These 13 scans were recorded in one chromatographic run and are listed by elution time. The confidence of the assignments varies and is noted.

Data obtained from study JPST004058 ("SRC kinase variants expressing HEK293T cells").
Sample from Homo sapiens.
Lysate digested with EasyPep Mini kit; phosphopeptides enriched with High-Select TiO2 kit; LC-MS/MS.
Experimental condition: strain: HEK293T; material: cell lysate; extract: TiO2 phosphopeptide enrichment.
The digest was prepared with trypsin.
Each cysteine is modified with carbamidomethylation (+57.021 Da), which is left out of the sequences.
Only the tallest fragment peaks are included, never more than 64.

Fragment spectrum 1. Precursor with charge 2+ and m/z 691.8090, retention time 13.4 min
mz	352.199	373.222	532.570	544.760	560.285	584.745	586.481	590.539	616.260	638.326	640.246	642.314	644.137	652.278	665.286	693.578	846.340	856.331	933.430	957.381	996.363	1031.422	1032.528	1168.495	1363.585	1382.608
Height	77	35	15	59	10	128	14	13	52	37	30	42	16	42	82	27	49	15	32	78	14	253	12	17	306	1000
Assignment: TLHGQETY(ph)TPR (prob. 98%)
From protein: Protein misato homolog 1 (MSTO1, Q9BUK6)
Protein's organism: Homo sapiens
Neutral mass: 1381.603 Da
Residues whose order the peaks leave open: T1-L2, G4-Q5, E6-T7, T9-R11
Annotation: 373.22 y3+ | 616.26 y4+ | 846.34 y6+ | 1031.42 y8+ | 1168.50 y9+ | 584.75 y9++ | 352.20 b3+ | 957.38 y7-NH3+ | 1382.61 p+

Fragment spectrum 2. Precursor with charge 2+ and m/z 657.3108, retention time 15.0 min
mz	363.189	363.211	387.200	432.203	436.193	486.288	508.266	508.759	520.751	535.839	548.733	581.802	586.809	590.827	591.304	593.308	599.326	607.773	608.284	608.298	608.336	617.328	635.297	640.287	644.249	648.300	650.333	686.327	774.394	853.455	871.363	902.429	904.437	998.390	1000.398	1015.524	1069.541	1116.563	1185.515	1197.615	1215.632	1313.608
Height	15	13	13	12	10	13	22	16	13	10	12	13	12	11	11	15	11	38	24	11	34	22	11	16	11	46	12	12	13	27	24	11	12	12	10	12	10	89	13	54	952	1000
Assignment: VTLEARNS(ph)SEK (prob. 85%)
From protein: Coilin (COIL, P38432)
Protein's organism: Homo sapiens
Neutral mass: 1312.607 Da
Residues whose order the peaks leave open: T2-L3, A5-S8, S9-K11
Annotation: 363.19 y3+ | 871.36 y7+ | 436.19 y7++ | 1000.40 y8+ | 607.77 y10++ | 432.20 y4-H3PO4+ | 387.20 y7-H3PO4++ | 902.43 y8-H3PO4+ | 1015.52 y9-H3PO4+ | 508.27 y9-H3PO4++ | 548.73 y9-NH3++ | 1116.56 y10-H3PO4+ | 853.46 b8-H3PO4+ | 1069.54 b10-H3PO4+ | 648.30 p-H2O++ | 1313.61 p+

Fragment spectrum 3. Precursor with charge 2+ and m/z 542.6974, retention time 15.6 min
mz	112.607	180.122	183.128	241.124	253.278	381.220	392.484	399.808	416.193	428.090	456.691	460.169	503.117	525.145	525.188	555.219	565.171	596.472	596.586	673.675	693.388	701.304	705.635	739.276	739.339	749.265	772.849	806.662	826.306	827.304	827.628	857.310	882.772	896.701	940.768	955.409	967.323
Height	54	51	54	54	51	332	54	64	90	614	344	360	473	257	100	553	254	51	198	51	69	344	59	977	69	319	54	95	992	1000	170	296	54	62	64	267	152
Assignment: EESY(ph)DFSK (prob. 90%)
From protein: Tight junction protein 2 (TJP2, Q9UDY2)
Protein's organism: Homo sapiens
Neutral mass: 1083.380 Da
Residues whose order the peaks leave open: Y4-D5, F6-K8
Annotation: 381.22 y3+ | 739.28 y5+ | 826.31 y6+ | 827.30 y6+ M+1

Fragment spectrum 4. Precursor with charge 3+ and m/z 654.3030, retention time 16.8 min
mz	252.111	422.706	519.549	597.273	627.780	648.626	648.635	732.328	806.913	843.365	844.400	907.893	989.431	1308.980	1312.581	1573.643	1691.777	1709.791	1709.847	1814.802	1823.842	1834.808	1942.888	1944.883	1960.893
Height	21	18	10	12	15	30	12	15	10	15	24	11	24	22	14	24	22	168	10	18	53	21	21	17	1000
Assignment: HNPTVTGHQEQTY(ph)LQK (prob. 99%)
From protein: La-related protein 4 (LARP4, Q71RC2)
Protein's organism: Homo sapiens
Neutral mass: 1959.887 Da
Residues whose order the peaks leave open: P3-G7, E10-Q11, T12-Y13, L14-Q15
Annotation: 732.33 y5+ | 989.43 y7+ | 627.78 y9++ | 1709.79 y14+ | 1823.84 y15+ | 252.11 b2+ | 844.40 b8+ | 422.71 b8++ | 1573.64 b13+ | 1814.80 b15+ | 907.89 b15++ | 843.37 y6-NH3+ | 1691.78 y14-H2O+ | 1312.58 b12-H2O+ | 648.63 p-NH3+++ | 1960.89 p+

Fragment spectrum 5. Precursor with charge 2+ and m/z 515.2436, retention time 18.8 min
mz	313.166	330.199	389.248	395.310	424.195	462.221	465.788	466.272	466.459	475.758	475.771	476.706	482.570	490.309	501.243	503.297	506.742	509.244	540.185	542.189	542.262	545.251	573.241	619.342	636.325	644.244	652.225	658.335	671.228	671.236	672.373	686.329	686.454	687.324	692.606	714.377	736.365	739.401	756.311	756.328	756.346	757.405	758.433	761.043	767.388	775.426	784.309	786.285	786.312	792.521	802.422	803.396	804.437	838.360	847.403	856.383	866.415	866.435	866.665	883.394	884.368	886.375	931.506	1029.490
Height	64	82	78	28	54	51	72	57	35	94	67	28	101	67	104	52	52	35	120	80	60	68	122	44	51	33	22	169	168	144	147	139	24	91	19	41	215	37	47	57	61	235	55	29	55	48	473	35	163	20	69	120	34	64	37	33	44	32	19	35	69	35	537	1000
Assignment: RSS(ph)EMLVK (prob. 55%); alternatively RS(ph)SEMLVK (prob. 45%)
Localization is not certain.
From protein: Kinesin light chain 2 (KLC2, Q9H0B6)
Protein's organism: Homo sapiens
Neutral mass: 1028.473 Da
Annotation (first sequence): 490.31 y4+ | 619.34 y5+ | 540.19 b4+ | 671.23 b5+ | 784.31 b6+ | 883.39 b7+ | 313.17 b3-H3PO4+ | 573.24 b5-H3PO4+ | 686.33 b6-H3PO4+ | 756.31 a6+ | 506.74 p-NH3++ | 1029.49 p+

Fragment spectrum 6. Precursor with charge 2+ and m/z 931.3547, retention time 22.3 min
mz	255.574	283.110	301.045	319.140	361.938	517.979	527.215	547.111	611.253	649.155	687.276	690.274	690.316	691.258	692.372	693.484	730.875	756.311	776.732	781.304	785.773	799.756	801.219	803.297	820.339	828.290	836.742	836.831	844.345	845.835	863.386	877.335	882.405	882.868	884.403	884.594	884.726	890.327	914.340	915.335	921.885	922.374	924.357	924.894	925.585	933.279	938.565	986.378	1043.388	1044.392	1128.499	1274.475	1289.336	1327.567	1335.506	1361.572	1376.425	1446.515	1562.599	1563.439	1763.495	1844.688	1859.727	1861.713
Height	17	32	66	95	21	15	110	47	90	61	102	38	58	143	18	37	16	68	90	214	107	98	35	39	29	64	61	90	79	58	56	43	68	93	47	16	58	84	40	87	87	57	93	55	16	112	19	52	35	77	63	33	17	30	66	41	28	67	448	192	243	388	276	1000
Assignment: GNEPEYEGDDT(ph)EGELK (prob. 90%)
From protein: Mitogen-activated protein kinase kinase kinase 4 (MAP3K4, Q9Y6R4)
Protein's organism: Homo sapiens
Neutral mass: 1860.695 Da
Residues whose order the peaks leave open: G1-N2, P4-E5, T11-K16
Annotation: 756.31 y6+ | 986.38 y8+ | 1043.39 y9+ | 1335.51 y11+ | 781.30 y13++ | 845.84 y14++ | 527.22 b5+ | 690.27 b6+ | 1446.52 y12-H2O+ | 836.83 y14-H2O++ | 1861.71 p+

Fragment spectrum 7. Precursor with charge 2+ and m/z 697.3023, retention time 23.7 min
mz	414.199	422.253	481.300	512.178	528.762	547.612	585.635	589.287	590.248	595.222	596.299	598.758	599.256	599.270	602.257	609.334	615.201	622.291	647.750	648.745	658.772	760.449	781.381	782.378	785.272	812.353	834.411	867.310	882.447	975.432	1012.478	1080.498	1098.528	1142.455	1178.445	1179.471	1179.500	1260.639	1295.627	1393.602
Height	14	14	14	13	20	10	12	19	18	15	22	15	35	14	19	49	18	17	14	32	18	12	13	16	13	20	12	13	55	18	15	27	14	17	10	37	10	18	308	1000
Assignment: S(ph)KSETGDSSIFR (prob. 65%); alternatively SKS(ph)ETGDSSIFR (prob. 25%)
Localization is not certain.
From protein: Signal-induced proliferation-associated 1-like protein 1 (SIPA1L1, O43166)
Protein's organism: Homo sapiens
Neutral mass: 1392.590 Da
Annotation (first sequence): 609.33 y5+ | 781.38 y7+ | 882.45 y8+ | 1098.53 y10+ | 512.18 b4+ | 785.27 b7+ | 1080.50 y10-H2O+ | 414.20 b4-H3PO4+ | 595.22 b5-H2O+ | 1393.60 p+

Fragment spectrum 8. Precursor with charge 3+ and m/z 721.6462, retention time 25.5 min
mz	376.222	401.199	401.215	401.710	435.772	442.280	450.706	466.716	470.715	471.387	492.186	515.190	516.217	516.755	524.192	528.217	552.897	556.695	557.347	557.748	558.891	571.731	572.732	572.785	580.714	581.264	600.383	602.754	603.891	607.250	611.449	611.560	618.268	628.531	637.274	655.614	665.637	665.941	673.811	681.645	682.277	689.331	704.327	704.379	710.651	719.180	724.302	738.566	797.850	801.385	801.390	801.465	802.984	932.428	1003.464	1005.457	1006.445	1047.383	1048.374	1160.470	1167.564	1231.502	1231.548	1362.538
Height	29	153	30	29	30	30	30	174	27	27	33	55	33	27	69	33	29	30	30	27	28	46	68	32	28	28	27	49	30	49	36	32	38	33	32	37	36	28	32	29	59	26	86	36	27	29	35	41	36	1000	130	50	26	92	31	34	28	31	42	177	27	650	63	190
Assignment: SSNREY(ph)ETLAMPEGSQAGR (prob. 90%)
From protein: Transcription termination factor 1 (TTF1, Q15361)
Protein's organism: Homo sapiens
Neutral mass: 2161.917 Da
Residues whose order the peaks leave open: S1-T8, E13-R19
Annotation: 704.33 y7+ | 801.39 y8+ | 401.20 y8++ | 932.43 y9+ | 466.72 y9++ | 1003.46 y10+ | 1047.38 b8+ | 524.19 b8++ | 1160.47 b9+ | 1231.50 b10+ | 1362.54 b11+ | 515.19 b8-H2O++ | 571.73 b9-H2O++ | 607.25 b10-H2O++

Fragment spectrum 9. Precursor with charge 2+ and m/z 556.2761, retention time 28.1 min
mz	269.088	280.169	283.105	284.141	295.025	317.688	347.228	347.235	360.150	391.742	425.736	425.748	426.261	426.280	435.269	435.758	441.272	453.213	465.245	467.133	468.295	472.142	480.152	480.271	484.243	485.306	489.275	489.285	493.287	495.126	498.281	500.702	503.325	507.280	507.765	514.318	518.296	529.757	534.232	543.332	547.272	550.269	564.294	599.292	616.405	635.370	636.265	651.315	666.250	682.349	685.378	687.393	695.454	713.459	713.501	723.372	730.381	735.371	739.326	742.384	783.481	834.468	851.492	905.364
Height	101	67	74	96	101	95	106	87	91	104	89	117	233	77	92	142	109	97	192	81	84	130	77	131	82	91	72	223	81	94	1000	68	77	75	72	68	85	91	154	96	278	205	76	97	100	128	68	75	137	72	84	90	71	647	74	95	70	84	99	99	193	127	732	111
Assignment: SGSS(ph)PLGVVTK (prob. 90%); alternatively SGS(ph)SPLGVVTK (prob. 5%)
Localization is not certain.
From protein: Zinc finger protein 516 (ZNF516, Q92618)
Protein's organism: Homo sapiens
Neutral mass: 1110.538 Da
Residues whose order the peaks leave open: S1-G2, S3-S4, V9-K11
Annotation (first sequence): 347.23 y3+ | 503.33 y5+ | 616.41 y6+ | 713.46 y7+ | 484.24 y9++ | 666.25 b7+ | 485.31 y5-H2O+ | 695.45 y7-H2O+ | 391.74 y8-H3PO4++ | 507.28 p-H3PO4++ | 547.27 p-H2O++

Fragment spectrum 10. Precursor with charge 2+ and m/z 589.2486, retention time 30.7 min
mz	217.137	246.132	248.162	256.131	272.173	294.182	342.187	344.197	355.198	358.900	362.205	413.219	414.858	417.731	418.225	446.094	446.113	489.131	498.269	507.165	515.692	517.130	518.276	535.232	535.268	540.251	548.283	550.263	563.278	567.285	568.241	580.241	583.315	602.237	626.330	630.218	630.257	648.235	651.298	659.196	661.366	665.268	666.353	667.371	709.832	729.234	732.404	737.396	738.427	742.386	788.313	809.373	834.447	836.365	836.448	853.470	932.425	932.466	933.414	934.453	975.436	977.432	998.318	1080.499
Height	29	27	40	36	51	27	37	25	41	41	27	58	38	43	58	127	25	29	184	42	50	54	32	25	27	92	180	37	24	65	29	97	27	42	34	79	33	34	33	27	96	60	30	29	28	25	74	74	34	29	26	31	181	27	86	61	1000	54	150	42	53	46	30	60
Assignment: SDY(ph)AIWNTK (prob. 99%)
From protein: Fanconi anemia group B protein (FANCB, Q8NB91)
Protein's organism: Homo sapiens
Neutral mass: 1176.483 Da
Residues whose order the peaks leave open: S1-D2, T8-K9
Annotation: 248.16 y2+ | 362.21 y3+ | 548.28 y4+ | 661.37 y5+ | 732.40 y6+ | 975.44 y7+ | 446.09 b3+ | 517.13 b4+ | 630.22 b5+ | 344.20 y3-H2O+ | 580.24 p-H2O++

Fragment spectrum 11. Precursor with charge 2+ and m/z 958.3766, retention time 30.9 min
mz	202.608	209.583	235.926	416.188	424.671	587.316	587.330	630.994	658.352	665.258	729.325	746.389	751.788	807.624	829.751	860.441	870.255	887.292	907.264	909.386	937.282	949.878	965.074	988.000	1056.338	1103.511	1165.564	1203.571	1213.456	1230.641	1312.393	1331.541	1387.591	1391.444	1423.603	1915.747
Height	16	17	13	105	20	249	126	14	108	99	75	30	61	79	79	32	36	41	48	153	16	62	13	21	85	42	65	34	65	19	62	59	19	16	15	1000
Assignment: GESAADS(ph)DGWDSAPSDLR (prob. 65%); alternatively GES(ph)AADSDGWDSAPSDLR (prob. 20%)
Localization is not certain.
From protein: PHD finger protein 23 (PHF23, Q9BUL5)
Protein's organism: Homo sapiens
Neutral mass: 1914.739 Da
Annotation (first sequence): 587.32 y5+ | 658.35 y6+ | 1103.51 y10+ | 870.26 b9+ | 1056.34 b10+ | 909.39 p-H3PO4++ | 1915.75 p+

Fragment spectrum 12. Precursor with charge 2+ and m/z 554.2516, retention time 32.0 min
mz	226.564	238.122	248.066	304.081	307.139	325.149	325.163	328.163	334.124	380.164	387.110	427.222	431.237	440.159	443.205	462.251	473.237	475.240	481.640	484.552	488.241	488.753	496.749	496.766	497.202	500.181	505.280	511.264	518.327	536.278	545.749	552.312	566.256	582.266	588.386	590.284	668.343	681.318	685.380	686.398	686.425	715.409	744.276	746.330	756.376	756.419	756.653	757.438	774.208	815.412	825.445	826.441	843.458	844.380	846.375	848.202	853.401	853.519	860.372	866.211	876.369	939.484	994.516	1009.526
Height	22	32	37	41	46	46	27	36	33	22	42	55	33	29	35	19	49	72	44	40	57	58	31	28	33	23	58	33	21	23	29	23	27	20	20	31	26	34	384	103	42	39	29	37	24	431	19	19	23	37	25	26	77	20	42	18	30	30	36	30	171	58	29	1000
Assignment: S(ph)PSAPINWR (prob. 98%)
From protein: Mitogen-activated protein kinase kinase kinase 3 (MAP3K3, Q99759)
Protein's organism: Homo sapiens
Neutral mass: 1106.489 Da
Residues whose order the peaks leave open: S1-P2, P5-I6, N7-R9
Annotation: 475.24 y3+ | 685.38 y5+ | 756.42 y6+ | 843.46 y7+ | 668.34 y5-NH3+ | 825.45 y7-H2O+ | 325.15 b4-H3PO4+ | 545.75 p-NH3++ | 511.26 int. PINW | 826.44 y7-H2O+ M+1

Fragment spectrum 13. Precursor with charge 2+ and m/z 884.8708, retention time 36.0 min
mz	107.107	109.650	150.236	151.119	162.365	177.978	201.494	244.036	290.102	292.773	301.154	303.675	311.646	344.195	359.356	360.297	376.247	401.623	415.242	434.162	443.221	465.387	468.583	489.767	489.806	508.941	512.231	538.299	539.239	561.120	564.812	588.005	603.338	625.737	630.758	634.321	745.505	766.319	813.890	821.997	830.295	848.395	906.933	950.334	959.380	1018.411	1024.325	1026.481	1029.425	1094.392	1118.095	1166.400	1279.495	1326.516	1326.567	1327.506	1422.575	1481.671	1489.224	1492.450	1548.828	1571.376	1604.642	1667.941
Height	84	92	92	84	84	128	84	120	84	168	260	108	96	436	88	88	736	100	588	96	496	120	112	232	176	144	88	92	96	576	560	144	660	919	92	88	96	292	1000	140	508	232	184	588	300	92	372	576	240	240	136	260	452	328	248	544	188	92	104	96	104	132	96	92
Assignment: AAGSGVSDYDY(ph)LDLDK (prob. 30%); alternatively AAGSGVSDY(ph)DYLDLDK (prob. 25%)
Localization is not certain.
Neutral mass: 1767.727 Da
Annotation (first sequence): 603.34 y5+ | 1326.52 y10+ | 443.22 b6+ | 1166.40 b11+ | 1279.50 b12+ | 1604.64 b15-H2O+